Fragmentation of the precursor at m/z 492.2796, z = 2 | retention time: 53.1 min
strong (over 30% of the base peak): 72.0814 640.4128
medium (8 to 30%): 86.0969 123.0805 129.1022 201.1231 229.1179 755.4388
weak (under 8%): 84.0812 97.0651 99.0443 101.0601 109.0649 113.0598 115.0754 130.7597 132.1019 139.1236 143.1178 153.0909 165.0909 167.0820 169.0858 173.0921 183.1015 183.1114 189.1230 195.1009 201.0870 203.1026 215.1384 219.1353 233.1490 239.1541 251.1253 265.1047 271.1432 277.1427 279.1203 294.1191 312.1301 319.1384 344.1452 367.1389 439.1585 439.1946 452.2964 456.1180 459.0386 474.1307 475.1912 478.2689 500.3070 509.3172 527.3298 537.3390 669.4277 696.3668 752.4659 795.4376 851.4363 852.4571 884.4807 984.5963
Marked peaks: immonium V (72.0814) | immonium L/I (86.0969) | y1 (132.1019) | y2 (189.1230) | a2 (201.1231) | b2 (229.1179) | b3 (344.1452) | int PRVV (452.2964) | int PRVVG (509.3172) | y6 (640.4128) | b6 (696.3668) | y7 (755.4388) | b7 (795.4376) | b8 (852.4571) | y8 (884.4807)
Match: VEDPRVVGI, probability 99%
Modified residues: none; Chemical formula: C43H74N12O14; Calculated monoisotopic mass: 982.5447 Da; Share of listed intensity explained: 60%; Cleavages seen: 6 of 8; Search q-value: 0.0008; Organism: Homo sapiens; Neutral mass: 982.545 Da

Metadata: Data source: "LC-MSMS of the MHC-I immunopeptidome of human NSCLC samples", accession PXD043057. Source organism: Homo sapiens. Conditions of this sample: material: lung tumor tissue; clinical group: non-small cell lung carcinoma; extract: MHC class I immunoprecipitation (W6/32), eluted peptides. No enzymatic digestion preceded the measurement of these peptides. MS used: orbitrap.